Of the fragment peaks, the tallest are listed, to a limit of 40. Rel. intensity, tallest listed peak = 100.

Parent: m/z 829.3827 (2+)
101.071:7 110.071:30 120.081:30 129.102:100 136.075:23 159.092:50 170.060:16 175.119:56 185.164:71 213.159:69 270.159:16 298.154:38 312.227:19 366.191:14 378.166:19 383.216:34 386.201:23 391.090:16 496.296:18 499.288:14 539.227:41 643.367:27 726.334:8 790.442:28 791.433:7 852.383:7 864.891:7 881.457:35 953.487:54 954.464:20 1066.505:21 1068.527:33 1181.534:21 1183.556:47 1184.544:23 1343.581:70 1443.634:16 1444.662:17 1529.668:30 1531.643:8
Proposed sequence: KWC(cam)DDYFFIAHR (almost certain)
Mods: carbamidomethylation on C3
Calculated monoisotopic mass: 1656.7507 Da
Precursor error: +0.1 ppm
Explained intensity: 51%
Bonds covered: 10 of 11
Source protein: Oxygen-dependent coproporphyrinogen-III oxidase, mitochondrial (CPOX, P36551)
Location: 317-328
Observed mass: 1656.751 Da
Residues whose order the peaks leave open: A10-H11
Fragment ions:
- 110.071: imm H
- 120.081: imm F
- 136.075: imm Y
- 159.092: imm W
- 175.119: y1+
- 298.154: b2-NH3+
- 366.191: y3-NH3+
- 383.216: y3+
- 391.090: C(cam)DD internal
- 496.296: y4+
- 643.367: y5+
- 790.442: y6+
- 953.487: y7+
- 1068.527: y8+
- 1183.556: y9+
- 1343.581: y10+
- 1529.668: y11+

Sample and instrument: Sample: Homo sapiens. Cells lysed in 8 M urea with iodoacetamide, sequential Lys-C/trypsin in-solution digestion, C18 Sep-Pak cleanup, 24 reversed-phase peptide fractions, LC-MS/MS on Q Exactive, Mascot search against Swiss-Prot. Method used for fragmentation: HCD.